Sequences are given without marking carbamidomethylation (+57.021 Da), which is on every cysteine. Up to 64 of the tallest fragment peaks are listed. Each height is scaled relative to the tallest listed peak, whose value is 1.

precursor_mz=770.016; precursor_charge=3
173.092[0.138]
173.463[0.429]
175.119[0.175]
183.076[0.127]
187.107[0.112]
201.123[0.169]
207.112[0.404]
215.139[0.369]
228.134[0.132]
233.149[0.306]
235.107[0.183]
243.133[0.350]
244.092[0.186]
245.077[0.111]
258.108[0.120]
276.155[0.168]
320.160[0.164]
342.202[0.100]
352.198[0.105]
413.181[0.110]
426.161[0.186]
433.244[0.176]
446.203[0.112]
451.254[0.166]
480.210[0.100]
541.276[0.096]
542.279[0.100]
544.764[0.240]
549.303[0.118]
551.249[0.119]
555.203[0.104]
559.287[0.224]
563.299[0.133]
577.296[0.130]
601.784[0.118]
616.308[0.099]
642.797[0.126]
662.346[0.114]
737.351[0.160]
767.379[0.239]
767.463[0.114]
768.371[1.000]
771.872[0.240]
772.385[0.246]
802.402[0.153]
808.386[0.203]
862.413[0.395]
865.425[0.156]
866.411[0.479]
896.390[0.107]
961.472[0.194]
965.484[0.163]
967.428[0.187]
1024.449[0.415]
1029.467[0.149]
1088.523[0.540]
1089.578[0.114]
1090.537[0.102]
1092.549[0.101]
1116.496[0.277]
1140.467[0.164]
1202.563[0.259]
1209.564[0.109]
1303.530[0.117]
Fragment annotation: 175.119 y1; 662.346 y6; 1029.467 y9; 1116.496 y10; 642.797 y12++; 215.139 b2; 352.198 b3; 413.181 b7++; 896.390 b8; 967.428 b9; 1024.449 b10; 802.402 y8-CH4SO
First choice: TLHPDNM(+15.99)AAGPASYGM(+15.99)TDTLGR
Estimated probability: 99%
Molecular formula: C95H150N28O35S2; Monoisotopic mass: 2307.0260 Da; Cleavages seen: 10 of 21; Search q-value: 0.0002; Neutral mass: 2307.026 Da

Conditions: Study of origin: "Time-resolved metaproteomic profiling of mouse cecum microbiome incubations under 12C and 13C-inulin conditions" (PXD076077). Cecal microbial cells incubated anaerobically at 37 °C in 10-fold diluted Gifu medium with 4 g/l inulin or U-13C-inulin; proteins trypsin-digested; label-free DDA LC-MS/MS on Orbitrap Fusion. Digested with trypsin. Measured on Orbitrap Fusion (HCD).